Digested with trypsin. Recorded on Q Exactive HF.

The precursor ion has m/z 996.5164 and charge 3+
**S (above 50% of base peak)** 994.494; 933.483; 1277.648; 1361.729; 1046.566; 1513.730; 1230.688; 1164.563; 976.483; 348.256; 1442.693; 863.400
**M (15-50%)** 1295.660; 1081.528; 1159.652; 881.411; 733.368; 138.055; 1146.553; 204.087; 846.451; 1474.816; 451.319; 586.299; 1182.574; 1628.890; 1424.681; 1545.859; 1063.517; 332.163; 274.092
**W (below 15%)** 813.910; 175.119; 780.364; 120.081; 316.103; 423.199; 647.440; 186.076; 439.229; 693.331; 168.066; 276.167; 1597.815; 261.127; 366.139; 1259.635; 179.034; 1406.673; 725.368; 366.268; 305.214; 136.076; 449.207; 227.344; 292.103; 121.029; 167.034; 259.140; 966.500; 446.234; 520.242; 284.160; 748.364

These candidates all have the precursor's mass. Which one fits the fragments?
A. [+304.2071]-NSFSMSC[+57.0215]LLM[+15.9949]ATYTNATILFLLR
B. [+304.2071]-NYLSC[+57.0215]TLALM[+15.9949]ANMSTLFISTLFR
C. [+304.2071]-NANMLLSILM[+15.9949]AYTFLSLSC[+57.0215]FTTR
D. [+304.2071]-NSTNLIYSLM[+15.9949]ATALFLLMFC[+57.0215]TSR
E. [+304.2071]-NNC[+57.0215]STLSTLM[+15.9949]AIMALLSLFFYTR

The answer is [+304.2071]-NNC[+57.0215]STLSTLM[+15.9949]AIMALLSLFFYTR, option E. Match counts for b and y ions: 1 for A, 1 for B, 3 for C, 1 for D and 22 for E.

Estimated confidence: 0.99
What each peak is: imm F (120.081), imm Y (136.076), y1 (175.119), y2-NH3 (259.140), internal LM[+15.9949] (261.127), y2 (276.167), intact tag (305.214), internal LM[+15.9949]A (332.163), y3 (439.229), internal STLM[+15.9949] (449.207), y4 (586.299), b3 (693.331), y5 (733.368), b4 (780.364), y6 (846.451), b5-H2O (863.400), b5 (881.411), y7 (933.483), a6 (966.500), b6-H2O (976.483), b6 (994.494), y8 (1046.566), b7-H2O (1063.517), b7 (1081.528), y9 (1159.652), b8-H2O (1164.563), b8 (1182.574), y10 (1230.688), b9-H2O (1277.648), b9 (1295.660), y11 (1361.729), b10-H2O (1424.681), b10 (1442.693), y12 (1474.816), b11 (1513.730), y13 (1545.859), y14-CH4SO (1628.890)